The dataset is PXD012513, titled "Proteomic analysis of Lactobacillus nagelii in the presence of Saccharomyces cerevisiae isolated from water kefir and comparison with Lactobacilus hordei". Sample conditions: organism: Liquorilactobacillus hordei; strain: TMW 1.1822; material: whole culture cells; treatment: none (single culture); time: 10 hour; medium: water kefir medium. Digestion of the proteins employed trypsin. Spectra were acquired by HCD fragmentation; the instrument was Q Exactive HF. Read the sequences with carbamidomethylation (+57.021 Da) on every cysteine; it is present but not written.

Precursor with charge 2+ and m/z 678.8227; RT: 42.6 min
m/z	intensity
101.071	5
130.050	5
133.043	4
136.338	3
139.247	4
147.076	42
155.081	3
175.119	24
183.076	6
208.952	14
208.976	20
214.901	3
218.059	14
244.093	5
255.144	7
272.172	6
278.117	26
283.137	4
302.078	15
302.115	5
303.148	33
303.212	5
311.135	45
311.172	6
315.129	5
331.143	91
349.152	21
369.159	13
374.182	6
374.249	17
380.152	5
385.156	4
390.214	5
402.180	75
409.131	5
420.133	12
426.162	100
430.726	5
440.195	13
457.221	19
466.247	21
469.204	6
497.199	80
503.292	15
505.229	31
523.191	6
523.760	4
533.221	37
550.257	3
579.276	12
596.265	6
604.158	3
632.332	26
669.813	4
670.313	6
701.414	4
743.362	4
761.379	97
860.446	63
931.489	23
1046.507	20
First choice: [-17.0265]-QAQDAVEEEAKR
Reliability: 99%
Matched intensity: 53%
Bond coverage: 10 of 11
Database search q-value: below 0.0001
From protein: Small ribosomal subunit protein uS2 (rpsB, A0A3Q8CAP0)
Assigned peaks:
imm(Q)	101.071
a2	155.081
y1	175.119
b2	183.076
internal QD	244.093
a3	283.137
y2	303.212
b3	311.135
internal AQD	315.129
y3	374.249
b4-NH3	409.131
b4	426.162
y7^2	430.726
y8^2	466.247
a5	469.204
b5	497.199
y4	503.292
y9^2	523.760
y10-NH3^2	579.276
b6	596.265
y5	632.332
prec-H2O^2	669.813
prec-NH3^2	670.313
y6-H2O	743.362
y6	761.379
y7	860.446
y8	931.489
y9	1046.507